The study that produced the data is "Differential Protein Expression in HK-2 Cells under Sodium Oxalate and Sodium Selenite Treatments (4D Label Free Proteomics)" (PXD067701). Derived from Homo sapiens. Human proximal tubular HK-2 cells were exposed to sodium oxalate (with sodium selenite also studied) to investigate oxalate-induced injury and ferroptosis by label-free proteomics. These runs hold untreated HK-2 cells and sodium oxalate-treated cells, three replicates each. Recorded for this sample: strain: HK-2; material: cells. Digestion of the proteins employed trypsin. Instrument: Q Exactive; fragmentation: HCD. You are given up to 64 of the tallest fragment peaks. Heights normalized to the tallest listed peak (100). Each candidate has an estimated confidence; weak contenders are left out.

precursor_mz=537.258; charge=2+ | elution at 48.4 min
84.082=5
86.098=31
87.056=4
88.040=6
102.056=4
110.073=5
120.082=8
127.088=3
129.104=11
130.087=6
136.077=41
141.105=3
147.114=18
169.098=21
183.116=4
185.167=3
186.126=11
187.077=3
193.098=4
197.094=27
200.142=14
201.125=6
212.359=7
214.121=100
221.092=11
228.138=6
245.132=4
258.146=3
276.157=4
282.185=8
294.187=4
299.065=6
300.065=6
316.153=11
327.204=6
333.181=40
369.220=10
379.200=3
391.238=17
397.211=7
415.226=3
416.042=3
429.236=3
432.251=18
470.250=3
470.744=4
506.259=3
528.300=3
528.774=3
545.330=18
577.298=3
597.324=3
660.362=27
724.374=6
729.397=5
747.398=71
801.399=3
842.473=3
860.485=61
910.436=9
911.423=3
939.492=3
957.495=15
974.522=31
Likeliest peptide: YGEFADPFK
How sure: 95%
Close rivals: -
Formula: C52H68N10O15 | Share of listed intensity explained: 20% | Cleavages seen: 8 of 8 | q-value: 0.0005 | Protein match: Nuclear pore complex protein Nup155 (NUP155, O75694) | Protein's organism: Homo sapiens | Specificity: one end was not made by the enzyme | Order not fixed by the main ion series: none
Explained peaks: 147.114 y1, 294.187 y2, 391.238 y3, 506.259 y4, 577.298 y5, 724.374 y6, 910.436 y8, 221.092 b2, 129.104 y1-H2O, 130.087 y1-NH3, 193.098 a2, 84.082 Imm-K-NH3, 88.040 Imm-D, 102.056 Imm-E, 120.082 Imm-F, 136.077 Imm-Y